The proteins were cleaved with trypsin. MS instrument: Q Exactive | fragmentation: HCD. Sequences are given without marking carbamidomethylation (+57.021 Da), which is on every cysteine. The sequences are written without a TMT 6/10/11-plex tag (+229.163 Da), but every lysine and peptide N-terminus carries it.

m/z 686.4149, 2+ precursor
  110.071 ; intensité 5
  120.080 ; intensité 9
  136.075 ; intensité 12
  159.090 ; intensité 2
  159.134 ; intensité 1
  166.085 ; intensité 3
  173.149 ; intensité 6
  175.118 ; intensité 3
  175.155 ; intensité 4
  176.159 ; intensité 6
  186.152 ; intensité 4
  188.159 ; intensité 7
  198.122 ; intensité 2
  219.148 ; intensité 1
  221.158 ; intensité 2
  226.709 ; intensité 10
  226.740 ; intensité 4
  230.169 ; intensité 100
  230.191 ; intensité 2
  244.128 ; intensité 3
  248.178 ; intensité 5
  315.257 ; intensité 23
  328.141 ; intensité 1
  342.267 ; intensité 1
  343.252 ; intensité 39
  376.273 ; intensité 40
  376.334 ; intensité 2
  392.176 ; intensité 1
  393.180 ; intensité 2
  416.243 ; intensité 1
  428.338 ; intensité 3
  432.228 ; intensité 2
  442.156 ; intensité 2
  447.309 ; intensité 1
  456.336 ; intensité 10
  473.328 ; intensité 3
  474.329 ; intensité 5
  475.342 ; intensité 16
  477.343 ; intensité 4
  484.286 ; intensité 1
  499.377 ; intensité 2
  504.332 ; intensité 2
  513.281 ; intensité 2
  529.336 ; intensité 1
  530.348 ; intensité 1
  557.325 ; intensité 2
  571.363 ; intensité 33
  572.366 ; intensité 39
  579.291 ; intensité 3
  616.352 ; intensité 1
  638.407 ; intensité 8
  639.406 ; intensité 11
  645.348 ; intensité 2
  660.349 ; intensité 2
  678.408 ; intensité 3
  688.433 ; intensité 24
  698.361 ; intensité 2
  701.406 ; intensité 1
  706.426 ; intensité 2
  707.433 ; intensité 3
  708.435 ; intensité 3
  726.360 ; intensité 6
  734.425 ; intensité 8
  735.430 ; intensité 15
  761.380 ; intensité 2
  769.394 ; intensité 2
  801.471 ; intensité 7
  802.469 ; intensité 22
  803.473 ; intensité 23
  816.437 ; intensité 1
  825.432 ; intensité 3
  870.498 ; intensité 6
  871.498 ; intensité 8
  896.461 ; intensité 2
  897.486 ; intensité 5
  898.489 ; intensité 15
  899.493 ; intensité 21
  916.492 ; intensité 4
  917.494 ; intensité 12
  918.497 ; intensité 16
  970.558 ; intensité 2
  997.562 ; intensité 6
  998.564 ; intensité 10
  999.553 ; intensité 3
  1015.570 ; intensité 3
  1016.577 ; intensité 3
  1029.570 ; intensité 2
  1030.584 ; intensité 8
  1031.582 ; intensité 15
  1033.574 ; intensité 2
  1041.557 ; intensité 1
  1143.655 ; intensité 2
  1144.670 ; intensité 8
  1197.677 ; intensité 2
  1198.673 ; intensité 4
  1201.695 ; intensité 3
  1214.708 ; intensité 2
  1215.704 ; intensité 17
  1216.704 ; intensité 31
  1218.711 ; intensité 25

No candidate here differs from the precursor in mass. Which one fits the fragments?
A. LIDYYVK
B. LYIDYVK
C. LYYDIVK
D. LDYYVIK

A, i.e. LIDYYVK. b and y ions with a match: 11 for A, 7 for B, 5 for C and 3 for D.

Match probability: 99%
Fragment matches: 136.075 (imm. Y), 230.169 (intact tag), 315.257 (a1), 343.252 (b1), 376.273 (y1), 392.176 (internal-IDY), 428.338 (a2), 442.156 (internal-DYY), 456.336 (b2), 475.342 (y2), 571.363 (b3), 638.407 (y3), 706.426 (a4), 734.425 (b4), 801.471 (y4), 897.486 (b5), 898.489 (y5-H2O), 916.492 (y5), 1029.570 (y6)